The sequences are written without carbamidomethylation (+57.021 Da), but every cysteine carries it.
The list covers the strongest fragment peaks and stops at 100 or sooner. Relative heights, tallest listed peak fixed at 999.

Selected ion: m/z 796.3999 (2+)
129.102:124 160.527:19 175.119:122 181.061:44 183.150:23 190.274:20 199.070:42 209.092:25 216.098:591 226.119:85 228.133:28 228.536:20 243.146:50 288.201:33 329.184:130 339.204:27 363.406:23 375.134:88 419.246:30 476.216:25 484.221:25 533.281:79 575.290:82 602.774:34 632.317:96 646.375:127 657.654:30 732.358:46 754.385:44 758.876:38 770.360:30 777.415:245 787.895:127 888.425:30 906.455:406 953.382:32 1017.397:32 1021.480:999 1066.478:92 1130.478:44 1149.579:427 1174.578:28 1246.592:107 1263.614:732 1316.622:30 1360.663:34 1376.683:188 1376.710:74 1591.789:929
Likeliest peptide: SQLNKDEMLNMIR 99%
Modified residues: none | Molecular formula: C65H114N20O22S2 | Intensity explained: 81% | Bond coverage: 11 of 12 | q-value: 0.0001 | Observed mass: 1590.785 Da
Assignments:
175.119	y1 +R
288.201	y2 +I
419.246	y3 +M
533.281	y4 +N
646.375	y5 +L
777.415	y6 +M
906.455	y7 +E
1021.480	y8 +D
1149.579	y9 +K
575.290	y9^2
1263.614	y10 +N
632.317	y10^2
1376.710	y11 +L
216.098	b2 +SQ
329.184	b3 +L
888.425	y7-H2O
1246.592	y10-NH3
199.070	b2-NH3
787.895	parent-NH3^2
1591.789	parent
228.133	internal LN
243.146	internal NK

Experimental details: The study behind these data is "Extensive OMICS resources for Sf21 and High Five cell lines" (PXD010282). Species in the dataset: Spodoptera frugiperda and Trichoplusia ni. Cleavage enzyme: trypsin. Peaks come from MaxQuant's processed lists, in which most multiply charged fragments are given as 1+.